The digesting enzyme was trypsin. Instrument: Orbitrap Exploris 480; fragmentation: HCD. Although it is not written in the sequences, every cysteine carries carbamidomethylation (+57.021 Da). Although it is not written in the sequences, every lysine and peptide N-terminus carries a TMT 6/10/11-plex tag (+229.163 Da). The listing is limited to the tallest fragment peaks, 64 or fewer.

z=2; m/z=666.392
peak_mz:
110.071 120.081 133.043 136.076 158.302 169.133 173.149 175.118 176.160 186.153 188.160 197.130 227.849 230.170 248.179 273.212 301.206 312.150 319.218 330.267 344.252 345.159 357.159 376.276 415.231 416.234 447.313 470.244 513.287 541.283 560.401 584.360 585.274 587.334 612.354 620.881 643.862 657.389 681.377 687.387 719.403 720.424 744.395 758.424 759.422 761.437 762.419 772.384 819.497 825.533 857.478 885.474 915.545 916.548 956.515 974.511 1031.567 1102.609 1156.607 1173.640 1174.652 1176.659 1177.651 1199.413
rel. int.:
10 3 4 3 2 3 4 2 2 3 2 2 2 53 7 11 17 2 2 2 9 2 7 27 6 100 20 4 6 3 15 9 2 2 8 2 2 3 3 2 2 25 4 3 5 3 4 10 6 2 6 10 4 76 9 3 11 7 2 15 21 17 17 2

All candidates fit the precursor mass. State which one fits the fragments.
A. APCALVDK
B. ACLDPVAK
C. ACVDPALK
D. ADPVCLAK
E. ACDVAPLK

Choice D (ADPVCLAK). Looking at matched b and y ions, we get 4 for A, 6 for B, 6 for C, 14 for D and 4 for E.

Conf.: 0.99
Fragment annotation:
mz,ion
416.234,b2
916.548,y6
230.170,intact tag
376.276,y1
720.424,y4
447.313,y2
301.206,b1
560.401,y3
1031.567,y7
273.212,a1
772.384,b5
885.474,b6
956.515,b7
584.360,a4
612.354,b4
357.159,internal PVC
819.497,y5
857.478,a6
513.287,b3
470.244,internal PVCL
133.043,C(cam) immonium
744.395,a5
169.133,internal PV-CO
541.283,internal PVCLA
657.389,p-H2O^2
197.130,internal PV
345.159,internal CLA